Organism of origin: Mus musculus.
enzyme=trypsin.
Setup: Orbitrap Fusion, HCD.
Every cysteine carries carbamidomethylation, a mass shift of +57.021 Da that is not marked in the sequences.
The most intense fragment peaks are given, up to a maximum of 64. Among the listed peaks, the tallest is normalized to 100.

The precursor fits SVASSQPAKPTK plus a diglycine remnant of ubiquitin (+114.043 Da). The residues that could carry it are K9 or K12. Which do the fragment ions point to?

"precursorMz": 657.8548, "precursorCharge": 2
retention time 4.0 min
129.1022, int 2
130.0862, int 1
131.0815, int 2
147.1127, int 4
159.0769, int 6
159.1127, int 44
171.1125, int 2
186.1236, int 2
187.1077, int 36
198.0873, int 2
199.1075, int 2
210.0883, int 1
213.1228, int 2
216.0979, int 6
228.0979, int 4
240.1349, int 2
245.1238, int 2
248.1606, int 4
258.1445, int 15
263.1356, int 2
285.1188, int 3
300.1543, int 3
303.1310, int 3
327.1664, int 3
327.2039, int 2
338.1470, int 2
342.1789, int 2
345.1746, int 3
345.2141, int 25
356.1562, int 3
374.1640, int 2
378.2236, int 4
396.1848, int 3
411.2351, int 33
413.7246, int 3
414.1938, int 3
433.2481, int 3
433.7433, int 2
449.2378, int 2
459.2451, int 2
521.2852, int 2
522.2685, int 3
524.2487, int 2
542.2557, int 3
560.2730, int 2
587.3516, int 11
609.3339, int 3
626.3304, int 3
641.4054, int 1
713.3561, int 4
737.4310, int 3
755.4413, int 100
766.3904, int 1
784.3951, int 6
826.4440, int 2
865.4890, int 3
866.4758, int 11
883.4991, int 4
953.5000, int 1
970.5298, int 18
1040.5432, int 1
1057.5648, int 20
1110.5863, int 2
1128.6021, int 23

Assigned site K9: SVASSQPAK[GG]PTK. Agreement with y1 at 147.1127, y2 at 248.1606 and y3 at 345.2141 is found for K9 but not for K12.

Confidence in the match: very strong, 99%
Ions assigned: 147.1127 y1 | 248.1606 y2 | 345.2141 y3 | 587.3516 y4 | 755.4413 y6 | 378.2236 y6++ | 883.4991 y7 | 970.5298 y8 | 1057.5648 y9 | 1128.6021 y10 | 187.1077 b2 | 258.1445 b3 | 345.1746 b4 | 560.2730 b6 | 129.1022 y1-H2O | 130.0862 y1-NH3 | 327.2039 y3-H2O | 737.4310 y6-H2O | 865.4890 y7-H2O | 866.4758 y7-NH3 | 433.2481 y7-H2O++ | 433.7433 y7-NH3++ | 953.5000 y8-NH3 | 1040.5432 y9-NH3 | 1110.5863 y10-H2O | 240.1349 b3-H2O | 327.1664 b4-H2O | 414.1938 b5-H2O | 542.2557 b6-H2O | 159.1127 a2 | 131.0815 internal AS-CO | 159.0769 internal AS | 171.1125 internal VA | 198.0873 internal SQ-H2O | 199.1075 internal PT | 216.0979 internal SQ | 285.1188 internal SSQ-H2O | 303.1310 internal SSQ | 374.1640 internal ASSQ | 411.2351 internal PAK[GG] | 609.3339 internal PAK[GG]PT